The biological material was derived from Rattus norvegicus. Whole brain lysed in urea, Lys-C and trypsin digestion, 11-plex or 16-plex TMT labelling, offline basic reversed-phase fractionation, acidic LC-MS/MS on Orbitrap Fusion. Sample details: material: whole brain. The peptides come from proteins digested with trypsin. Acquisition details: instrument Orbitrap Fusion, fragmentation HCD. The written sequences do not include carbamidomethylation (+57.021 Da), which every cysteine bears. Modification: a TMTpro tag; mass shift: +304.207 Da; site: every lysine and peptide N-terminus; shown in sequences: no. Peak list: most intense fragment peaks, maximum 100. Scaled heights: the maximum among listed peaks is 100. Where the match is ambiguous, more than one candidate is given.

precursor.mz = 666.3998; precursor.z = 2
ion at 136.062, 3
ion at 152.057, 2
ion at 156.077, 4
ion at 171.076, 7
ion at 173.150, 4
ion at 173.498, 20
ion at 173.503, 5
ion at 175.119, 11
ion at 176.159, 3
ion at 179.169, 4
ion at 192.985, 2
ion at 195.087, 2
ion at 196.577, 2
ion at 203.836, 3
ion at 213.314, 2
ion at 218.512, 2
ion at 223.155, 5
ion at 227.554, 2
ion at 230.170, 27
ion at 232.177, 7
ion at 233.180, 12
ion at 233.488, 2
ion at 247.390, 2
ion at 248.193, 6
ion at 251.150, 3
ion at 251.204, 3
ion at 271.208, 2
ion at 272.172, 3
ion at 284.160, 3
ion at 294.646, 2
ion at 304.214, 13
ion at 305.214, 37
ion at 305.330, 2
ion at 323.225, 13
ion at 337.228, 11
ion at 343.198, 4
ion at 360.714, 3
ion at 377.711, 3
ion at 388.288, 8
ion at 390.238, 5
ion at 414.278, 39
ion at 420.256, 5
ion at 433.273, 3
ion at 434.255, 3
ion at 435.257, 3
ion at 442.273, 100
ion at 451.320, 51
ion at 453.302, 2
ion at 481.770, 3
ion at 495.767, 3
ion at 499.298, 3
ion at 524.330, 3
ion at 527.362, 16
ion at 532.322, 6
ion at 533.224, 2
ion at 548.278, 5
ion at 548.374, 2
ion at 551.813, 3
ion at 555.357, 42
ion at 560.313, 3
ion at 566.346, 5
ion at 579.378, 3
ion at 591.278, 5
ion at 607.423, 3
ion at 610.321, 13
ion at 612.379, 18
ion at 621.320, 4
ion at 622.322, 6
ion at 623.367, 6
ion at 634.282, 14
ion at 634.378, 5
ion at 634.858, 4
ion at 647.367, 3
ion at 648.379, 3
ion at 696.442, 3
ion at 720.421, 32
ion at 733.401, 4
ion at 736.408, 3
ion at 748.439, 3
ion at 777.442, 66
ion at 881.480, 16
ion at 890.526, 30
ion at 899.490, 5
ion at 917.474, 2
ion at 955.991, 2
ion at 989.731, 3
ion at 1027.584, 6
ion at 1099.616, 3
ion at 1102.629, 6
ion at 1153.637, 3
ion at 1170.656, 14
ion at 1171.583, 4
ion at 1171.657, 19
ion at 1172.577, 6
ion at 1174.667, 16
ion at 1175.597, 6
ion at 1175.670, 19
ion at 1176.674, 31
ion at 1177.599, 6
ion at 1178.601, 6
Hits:
1) HIGPGDK	almost certain
Modified residues: only the fixed ones
Chemical formula: C47[13C]14H100N12[15N]4O16
Mass error: -0.3 ppm
Matched intensity: 48%
Backbone bonds with an ion: 6 of 6
Order not fixed by the main ion series: none
Identified fragments:
y1 451.32
y2 566.35
y3 623.37
y4 720.42
y4 2+ 360.71
y5 777.44
y6 890.53
b1 442.27
b2 555.36
b3 612.38
b6 881.48
b5-H2O 748.44
a1 414.28
a2 527.36
cleaved tag 305.21